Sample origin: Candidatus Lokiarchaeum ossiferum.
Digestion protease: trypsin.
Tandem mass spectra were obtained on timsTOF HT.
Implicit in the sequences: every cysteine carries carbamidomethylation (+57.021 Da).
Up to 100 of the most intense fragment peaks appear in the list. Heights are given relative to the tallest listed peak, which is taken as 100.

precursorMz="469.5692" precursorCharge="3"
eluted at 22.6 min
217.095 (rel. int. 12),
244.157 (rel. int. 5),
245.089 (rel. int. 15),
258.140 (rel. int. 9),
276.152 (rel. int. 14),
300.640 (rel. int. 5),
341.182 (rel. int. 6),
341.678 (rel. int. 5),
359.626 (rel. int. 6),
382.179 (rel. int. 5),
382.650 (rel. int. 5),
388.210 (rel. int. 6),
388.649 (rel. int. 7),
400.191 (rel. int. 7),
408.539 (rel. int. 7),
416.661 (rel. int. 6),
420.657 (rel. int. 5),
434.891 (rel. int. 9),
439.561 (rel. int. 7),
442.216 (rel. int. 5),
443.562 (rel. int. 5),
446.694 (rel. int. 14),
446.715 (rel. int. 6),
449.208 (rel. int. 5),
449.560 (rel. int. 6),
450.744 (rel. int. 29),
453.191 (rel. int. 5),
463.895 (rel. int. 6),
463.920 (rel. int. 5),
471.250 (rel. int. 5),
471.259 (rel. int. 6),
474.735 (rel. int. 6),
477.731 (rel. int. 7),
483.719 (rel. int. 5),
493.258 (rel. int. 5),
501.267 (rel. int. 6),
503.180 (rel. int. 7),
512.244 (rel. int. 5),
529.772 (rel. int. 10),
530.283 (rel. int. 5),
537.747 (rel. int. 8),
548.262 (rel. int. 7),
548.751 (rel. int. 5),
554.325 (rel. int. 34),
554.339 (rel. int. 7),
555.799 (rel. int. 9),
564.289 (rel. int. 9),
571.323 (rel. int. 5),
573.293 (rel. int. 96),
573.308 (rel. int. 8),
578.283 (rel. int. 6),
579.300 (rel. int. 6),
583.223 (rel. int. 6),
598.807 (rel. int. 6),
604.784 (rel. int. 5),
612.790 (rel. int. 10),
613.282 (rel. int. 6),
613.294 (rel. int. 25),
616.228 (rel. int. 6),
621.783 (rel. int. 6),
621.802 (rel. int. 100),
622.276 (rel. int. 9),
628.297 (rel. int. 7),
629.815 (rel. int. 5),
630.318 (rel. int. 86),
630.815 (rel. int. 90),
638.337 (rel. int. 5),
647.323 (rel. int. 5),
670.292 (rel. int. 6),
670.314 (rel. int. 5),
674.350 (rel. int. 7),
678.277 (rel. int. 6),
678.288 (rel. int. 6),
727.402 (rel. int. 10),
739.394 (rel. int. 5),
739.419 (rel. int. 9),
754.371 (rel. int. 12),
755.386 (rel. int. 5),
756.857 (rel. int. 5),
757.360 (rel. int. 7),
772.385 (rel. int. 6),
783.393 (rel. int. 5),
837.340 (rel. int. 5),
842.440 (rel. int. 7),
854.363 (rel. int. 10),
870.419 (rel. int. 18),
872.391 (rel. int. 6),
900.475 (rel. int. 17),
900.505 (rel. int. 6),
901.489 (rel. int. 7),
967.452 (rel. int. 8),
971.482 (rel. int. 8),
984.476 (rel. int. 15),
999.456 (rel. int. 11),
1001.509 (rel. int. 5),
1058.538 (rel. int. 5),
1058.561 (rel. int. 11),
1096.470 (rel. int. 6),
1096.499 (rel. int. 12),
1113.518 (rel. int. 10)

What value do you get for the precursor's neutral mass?
1405.686 Da, i.e. (m/z − 1.00728) × 3.

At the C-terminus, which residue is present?
Lysine, K.

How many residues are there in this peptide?
Peptide length = 12 residues.

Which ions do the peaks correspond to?
ion	m/z
y2	276.15
y5	647.32
y7	900.48
y7^2	450.74
y8	1001.51
y8^2	501.27
y9	1058.54
y9^2	529.77
y10^2	573.29
y11^2	630.32
y2-18	258.14
y10-18^2	564.29
y11-17^2	621.80
b2-17	245.09
b8-17	872.39
b10-18	1113.52
b11-18^2	621.78
b11-17^2	622.28
p-17^3	463.90
internal PREE	512.24
internal PREEIE	754.37
y11^2 M+1	630.82

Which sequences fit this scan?
  FNSGTPREEIEK, probability 0.99

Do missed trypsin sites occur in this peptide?
The peptide has 1, after R7.

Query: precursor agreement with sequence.
Calculation gives m/z 469.5685, hence an error of +1.4 ppm.

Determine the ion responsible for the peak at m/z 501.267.
The m/z 501.267 peak is y8^2, meaning the last 8 residues (TPREEIEK), charge 2+.